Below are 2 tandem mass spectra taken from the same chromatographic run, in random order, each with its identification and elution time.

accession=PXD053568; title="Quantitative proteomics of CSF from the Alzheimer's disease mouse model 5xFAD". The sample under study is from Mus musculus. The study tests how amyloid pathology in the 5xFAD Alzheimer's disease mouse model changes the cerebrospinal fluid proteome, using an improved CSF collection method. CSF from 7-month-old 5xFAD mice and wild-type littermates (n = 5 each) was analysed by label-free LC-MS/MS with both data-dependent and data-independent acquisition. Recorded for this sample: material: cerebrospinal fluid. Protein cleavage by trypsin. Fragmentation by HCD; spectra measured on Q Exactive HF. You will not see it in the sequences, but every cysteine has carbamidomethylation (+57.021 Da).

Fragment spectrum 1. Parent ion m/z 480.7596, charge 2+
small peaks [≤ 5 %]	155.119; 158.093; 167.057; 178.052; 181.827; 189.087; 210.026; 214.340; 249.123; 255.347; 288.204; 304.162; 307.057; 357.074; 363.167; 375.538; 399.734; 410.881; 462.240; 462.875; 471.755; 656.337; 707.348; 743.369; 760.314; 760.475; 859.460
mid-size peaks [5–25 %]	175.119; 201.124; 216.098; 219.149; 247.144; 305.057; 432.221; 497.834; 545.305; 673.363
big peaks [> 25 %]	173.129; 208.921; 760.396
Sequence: TVSQLQER [99%]
Identified fragments:
* 760.396 = y6
* 173.129 = a2
* 201.124 = b2
* 545.305 = y4
* 175.119 = y1
* 216.098 = internal-SQ
* 432.221 = y3
* 673.363 = y5
* 656.337 = y5-NH3
* 743.369 = y6-NH3
* 304.162 = y2
* 859.460 = y7
* 471.755 = prec-H2O(2+)
* 158.093 = y1-NH3
Retention time: 20.6 min

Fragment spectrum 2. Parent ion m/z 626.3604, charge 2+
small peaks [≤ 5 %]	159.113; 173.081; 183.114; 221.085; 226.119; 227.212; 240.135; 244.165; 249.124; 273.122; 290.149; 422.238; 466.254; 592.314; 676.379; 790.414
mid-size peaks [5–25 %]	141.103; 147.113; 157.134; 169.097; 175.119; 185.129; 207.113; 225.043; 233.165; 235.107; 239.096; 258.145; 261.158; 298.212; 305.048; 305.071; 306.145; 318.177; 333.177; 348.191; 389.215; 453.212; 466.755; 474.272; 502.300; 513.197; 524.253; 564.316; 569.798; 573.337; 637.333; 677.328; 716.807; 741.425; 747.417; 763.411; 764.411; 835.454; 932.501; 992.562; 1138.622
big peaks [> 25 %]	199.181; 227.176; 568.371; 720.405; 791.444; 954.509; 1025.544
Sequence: LLAYAFALAGNK [99%]
Identified fragments:
* 199.181 = a2
* 227.176 = b2
* 1025.544 = y10
* 791.444 = y8
* 720.405 = y7
* 954.509 = y9
* 298.212 = b3
* 389.215 = y4
* 573.337 = y6
* 502.300 = y5
* 207.113 = internal-AY-CO
* 147.113 = y1
* 235.107 = internal-AY
* 318.177 = y3
* 306.145 = internal-AYA
* 157.134 = internal-LA-CO
* 185.129 = internal-LA
* 348.191 = internal-LAY
* 1138.622 = y11
* 453.212 = internal-AYAF
* 261.158 = y2
* 290.149 = internal-AFA
Retention time: 91.0 min